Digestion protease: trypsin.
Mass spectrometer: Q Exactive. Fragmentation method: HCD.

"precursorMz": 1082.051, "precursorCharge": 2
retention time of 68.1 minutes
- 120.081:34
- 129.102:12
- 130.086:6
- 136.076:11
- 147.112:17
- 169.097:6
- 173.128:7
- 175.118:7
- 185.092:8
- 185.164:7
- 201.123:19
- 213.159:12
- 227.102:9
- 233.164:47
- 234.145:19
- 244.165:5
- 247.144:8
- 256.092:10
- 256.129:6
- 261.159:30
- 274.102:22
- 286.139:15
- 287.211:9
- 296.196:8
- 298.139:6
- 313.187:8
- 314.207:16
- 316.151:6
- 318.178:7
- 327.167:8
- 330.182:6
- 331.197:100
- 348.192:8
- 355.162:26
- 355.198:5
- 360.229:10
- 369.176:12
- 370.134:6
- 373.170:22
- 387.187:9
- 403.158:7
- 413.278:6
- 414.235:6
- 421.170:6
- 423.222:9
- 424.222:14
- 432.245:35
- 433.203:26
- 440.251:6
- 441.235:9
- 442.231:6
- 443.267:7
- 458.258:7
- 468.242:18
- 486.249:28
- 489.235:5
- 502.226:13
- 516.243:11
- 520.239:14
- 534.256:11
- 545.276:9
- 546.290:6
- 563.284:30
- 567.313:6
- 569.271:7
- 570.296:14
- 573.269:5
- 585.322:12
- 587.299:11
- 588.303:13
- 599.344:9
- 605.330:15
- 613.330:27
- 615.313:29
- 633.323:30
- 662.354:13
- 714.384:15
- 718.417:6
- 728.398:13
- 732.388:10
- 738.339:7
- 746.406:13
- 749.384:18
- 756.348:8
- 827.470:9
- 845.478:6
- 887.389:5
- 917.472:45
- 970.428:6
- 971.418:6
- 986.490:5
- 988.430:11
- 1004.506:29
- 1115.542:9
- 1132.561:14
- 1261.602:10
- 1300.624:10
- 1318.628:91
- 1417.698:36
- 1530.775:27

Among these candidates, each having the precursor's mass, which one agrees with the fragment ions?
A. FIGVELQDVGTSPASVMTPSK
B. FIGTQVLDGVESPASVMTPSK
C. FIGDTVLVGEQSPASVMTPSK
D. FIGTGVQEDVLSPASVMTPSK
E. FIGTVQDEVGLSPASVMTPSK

(C)
Matched b and y ions: 12 for A, 11 for B, 21 for C, 11 for D and 11 for E.

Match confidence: 0.99
Ions assigned: Imm-F (120.081), y1-H2O (129.102), y1-NH3 (130.086), y1 (147.112), internal PA (169.097), internal TV-CO (173.128), internal SP (185.092), internal VL-CO (185.164), internal TV (201.123), internal VL (213.159), a2 (233.164), y2 (234.145), internal GDT-H2O (256.092), internal SPA (256.129), b2 (261.159), internal GDT (274.102), internal IGD (286.139), internal TVL-H2O (296.196), internal DTV-H2O (298.139), y3-H2O (313.187), internal TVL (314.207), internal DTV (316.151), b3 (318.178), y3 (331.197), internal PASV (355.198), internal GDTV (373.170), internal IGDT (387.187), internal TVLV (413.278), y4-H2O (414.235), y4 (432.245), b4 (433.203), b5-H2O (516.243), b5 (534.256), y5-H2O (545.276), y5 (563.284), a6 (605.330), b6-H2O (615.313), b6 (633.323), y6 (662.354), b7-H2O (728.398), b7 (746.406), y7 (749.384), b8-H2O (827.470), b8 (845.478), y9 (917.472), y10-H2O (986.490), y10 (1004.506), y11-NH3 (1115.542), y11 (1132.561), y12 (1261.602), y13-H2O (1300.624), y13 (1318.628), y14 (1417.698), y15 (1530.775)